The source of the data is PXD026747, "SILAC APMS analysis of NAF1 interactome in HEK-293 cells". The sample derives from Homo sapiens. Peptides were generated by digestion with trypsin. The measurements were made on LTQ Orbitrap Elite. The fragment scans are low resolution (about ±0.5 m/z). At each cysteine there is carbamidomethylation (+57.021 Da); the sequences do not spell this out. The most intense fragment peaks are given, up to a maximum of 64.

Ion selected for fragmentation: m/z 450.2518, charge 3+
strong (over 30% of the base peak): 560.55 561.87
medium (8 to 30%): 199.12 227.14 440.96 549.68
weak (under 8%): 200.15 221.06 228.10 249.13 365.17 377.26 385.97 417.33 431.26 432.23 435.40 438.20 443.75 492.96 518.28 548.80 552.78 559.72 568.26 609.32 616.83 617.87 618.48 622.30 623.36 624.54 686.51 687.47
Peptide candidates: {"LISSDGHEFIVK(+4)": "70%"}
Explained peaks: a2+ (199.12); b2+ (227.14); y7++ (417.33); y10++ (561.87); y11++ (618.48)